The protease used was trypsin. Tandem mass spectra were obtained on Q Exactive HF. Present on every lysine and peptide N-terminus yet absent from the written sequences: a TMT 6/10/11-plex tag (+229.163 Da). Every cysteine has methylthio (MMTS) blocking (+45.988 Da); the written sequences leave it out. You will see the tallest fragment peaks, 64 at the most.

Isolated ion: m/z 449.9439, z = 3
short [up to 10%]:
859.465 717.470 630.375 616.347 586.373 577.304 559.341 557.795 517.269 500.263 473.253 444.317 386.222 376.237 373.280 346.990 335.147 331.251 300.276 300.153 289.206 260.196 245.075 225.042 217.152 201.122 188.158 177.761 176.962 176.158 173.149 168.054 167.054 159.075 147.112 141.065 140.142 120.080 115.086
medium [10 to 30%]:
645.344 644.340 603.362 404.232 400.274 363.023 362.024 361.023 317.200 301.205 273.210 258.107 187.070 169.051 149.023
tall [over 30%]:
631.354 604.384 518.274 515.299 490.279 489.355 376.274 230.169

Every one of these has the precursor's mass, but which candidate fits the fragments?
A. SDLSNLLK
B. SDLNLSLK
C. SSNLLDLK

It is C, SSNLLDLK. Count of matched b and y ions: 4 for A, 4 for B and 9 for C.

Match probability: 99%
Peak identities: intact tag 230.169, a1 289.206, b1 317.200, a2 376.237, y1 376.274, b2-H2O 386.222, b2 404.232, y2 489.355, a3 490.279, b3-H2O 500.263, b3 518.274, y3-H2O 586.373, a4 603.362, y3 604.384, b4 631.354, y4 717.470, b6 859.465